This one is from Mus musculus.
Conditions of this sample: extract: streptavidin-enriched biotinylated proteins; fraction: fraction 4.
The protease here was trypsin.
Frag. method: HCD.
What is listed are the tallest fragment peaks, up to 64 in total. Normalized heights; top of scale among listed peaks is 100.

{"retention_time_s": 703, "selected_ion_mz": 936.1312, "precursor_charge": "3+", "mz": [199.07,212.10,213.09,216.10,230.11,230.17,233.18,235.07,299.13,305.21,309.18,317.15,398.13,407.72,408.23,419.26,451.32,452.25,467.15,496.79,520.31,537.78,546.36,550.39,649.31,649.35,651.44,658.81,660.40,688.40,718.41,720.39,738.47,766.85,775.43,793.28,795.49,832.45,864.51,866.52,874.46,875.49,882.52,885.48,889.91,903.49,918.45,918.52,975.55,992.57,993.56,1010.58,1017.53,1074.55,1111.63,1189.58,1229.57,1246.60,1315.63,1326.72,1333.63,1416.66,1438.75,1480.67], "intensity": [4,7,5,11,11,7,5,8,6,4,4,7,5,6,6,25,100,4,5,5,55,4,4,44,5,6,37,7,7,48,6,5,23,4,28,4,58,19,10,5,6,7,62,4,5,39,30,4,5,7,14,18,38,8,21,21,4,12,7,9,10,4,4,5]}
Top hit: [TMTpro]-NTPASGANGDGSM[Oxidation]SQTQSGSTVK[TMTpro]
Reliability: secure
Modifications: a TMTpro tag on the N-terminus, oxidation on M13 and a TMTpro tag on K23 | Elemental formula: C100[13C]14H190N30[15N]4O45S | Precursor mass error: +0.8 ppm | Backbone bonds with an ion: 20 of 22 | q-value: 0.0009 | Protein match: Protease 1 (P15636) | Organism: Achromobacter lyticus | Observed mass: 2805.372 Da | Cleavage: one end was not made by the enzyme | Order not shown by the fragments: P3-A4, S14-Q15
Marked peaks:
- int QT-H2O, 212.10
- int SQ, 216.10
- int QT, 230.11
- int SM[Oxidation], 235.07
- int SQT-H2O, 299.13
- tag ion, 305.21
- int SQT, 317.15
- b1, 419.26
- y1, 451.32
- y7-H2O++, 496.79
- b2, 520.31
- y2, 550.39
- y3, 651.44
- a4, 660.40
- b4, 688.40
- y4, 738.47
- b5, 775.43
- y5, 795.49
- b6, 832.45
- y6-H2O, 864.51
- a7, 875.49
- y6, 882.52
- b7-H2O, 885.48
- b7, 903.49
- y7-H2O, 992.57
- y7-NH3, 993.56
- y7, 1010.58
- b8, 1017.53
- b9, 1074.55
- y8, 1111.63
- b10, 1189.58
- b11-NH3, 1229.57
- b11, 1246.60
- b12-H2O, 1315.63
- y10, 1326.72
- b12, 1333.63
- b13-CH4SO, 1416.66
- b13, 1480.67